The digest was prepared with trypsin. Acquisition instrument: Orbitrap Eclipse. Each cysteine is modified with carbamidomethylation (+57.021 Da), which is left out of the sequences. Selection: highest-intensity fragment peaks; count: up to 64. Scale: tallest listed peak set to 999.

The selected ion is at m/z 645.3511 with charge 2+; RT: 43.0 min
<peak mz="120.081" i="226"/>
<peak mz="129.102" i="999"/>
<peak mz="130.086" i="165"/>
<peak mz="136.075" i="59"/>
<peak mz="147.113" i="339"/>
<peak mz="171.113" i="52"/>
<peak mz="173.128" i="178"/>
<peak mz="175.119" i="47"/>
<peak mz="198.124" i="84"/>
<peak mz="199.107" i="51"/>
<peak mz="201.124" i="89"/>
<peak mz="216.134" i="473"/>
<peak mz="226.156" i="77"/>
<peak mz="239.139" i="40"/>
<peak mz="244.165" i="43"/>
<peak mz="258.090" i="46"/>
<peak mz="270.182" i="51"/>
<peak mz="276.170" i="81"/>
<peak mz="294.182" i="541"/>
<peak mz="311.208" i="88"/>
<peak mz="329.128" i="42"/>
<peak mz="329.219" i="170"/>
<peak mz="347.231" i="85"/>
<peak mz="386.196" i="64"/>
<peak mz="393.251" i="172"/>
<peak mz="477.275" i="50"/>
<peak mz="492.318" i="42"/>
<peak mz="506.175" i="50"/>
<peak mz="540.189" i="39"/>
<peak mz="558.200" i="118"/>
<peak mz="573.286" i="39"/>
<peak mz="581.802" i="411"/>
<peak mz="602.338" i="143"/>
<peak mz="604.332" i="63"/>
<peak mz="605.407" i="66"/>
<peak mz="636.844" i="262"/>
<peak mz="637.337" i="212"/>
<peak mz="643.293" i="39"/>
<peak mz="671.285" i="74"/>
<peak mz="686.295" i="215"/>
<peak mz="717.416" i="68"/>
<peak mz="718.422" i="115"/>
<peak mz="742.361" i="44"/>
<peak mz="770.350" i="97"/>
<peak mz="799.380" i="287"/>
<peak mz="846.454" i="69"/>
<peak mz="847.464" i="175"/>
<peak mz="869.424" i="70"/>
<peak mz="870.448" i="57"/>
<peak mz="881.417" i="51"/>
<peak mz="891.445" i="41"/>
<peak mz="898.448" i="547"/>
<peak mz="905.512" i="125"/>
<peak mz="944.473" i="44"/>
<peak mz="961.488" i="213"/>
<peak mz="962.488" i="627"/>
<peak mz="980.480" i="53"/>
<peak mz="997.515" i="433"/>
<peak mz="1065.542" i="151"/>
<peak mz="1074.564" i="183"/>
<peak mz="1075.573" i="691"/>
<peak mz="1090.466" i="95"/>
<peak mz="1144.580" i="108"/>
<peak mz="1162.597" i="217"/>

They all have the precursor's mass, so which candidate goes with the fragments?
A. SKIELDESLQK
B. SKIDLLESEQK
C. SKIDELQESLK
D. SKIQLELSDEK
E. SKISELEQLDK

SKIDELQESLK, listed as C. b and y ion matches: 6 for A, 6 for B, 10 for C, 5 for D and 5 for E.

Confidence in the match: 99%
Peak labels:
- 147.113: y(1)
- 347.231: y(3)
- 604.332: y(5)
- 717.416: y(6)
- 846.454: y(7)
- 961.488: y(8)
- 1074.564: y(9)
- 216.134: b(2)
- 329.219: b(3)
- 573.286: b(5)
- 129.102: y(1)-H2O
- 130.086: y(1)-NH3
- 944.473: y(8)-NH3
- 198.124: b(2)-H2O
- 199.107: b(2)-NH3
- 311.208: b(3)-H2O
- 636.844: precursor-NH3(2+)